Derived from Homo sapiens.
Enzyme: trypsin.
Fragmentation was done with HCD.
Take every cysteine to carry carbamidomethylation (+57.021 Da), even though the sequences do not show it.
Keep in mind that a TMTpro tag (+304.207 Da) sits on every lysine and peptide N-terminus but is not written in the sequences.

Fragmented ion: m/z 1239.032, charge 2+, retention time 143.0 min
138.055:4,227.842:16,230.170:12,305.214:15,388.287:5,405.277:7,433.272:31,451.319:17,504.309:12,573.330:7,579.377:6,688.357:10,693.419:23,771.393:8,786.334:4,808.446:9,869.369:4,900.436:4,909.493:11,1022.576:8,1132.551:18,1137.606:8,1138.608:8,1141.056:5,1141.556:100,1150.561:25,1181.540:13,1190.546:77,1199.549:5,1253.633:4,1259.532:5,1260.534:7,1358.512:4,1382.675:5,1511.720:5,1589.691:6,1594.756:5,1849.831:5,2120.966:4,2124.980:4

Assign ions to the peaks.
451.319: y1
579.377: y2
693.419: y3
808.446: y4
909.493: y5
1022.576: y6
1137.606: y7
433.272: b1
504.309: b2
786.334: b4
573.330: b3-H3PO4
688.357: b4-H3PO4
869.369: b5-H3PO4
405.277: a1
305.214: cleaved tag
1138.608: y7+i

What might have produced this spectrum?
QAS(ph)DT(ph)EEDDITDNQK
Probability correct: 99%
Alternative assignments: -